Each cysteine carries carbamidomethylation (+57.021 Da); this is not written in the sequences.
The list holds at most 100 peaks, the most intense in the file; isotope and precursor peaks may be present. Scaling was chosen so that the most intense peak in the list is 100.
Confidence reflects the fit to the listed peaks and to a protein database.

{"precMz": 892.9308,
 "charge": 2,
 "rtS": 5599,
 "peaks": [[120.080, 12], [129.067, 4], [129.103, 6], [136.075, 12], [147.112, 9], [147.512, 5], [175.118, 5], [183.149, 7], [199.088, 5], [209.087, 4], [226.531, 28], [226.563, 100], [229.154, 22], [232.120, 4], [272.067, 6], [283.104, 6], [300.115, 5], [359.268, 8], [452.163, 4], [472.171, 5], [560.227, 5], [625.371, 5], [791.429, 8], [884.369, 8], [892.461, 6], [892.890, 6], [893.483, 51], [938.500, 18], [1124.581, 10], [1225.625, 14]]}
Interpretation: TSEGNATWFSDMVLVK
Posterior probability: 90%
Mods: none; Formula: C79H121N19O26S; Monoisotopic mass: 1783.8451 Da; Explained intensity: 32%; Bonds covered: 6 of 15; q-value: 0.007; From protein: Uncharacterized protein (CBS1_07155, A0AAE5XCQ6); Species: Fervidobacterium changbaicum
Fragment matches: 120.080 -> imm(F), 129.103 -> y1-H2O, 147.112 -> y1, 229.154 -> y2-NH3, 300.115 -> b3-H2O, 359.268 -> y3, 472.171 -> b5-NH3, 560.227 -> b6, 791.429 -> y7, 938.500 -> y8, 1124.581 -> y9, 1225.625 -> y10

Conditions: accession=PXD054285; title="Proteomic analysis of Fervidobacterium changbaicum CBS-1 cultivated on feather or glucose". Organism(s): Fervidobacterium changbaicum. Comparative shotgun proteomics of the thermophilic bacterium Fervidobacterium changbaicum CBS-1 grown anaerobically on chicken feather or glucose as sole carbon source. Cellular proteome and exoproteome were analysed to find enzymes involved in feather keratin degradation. Sample conditions: strain: CBS-1; genome: CP026721. The protein sample was treated with trypsin for digestion. MS used: Orbitrap Exploris 480.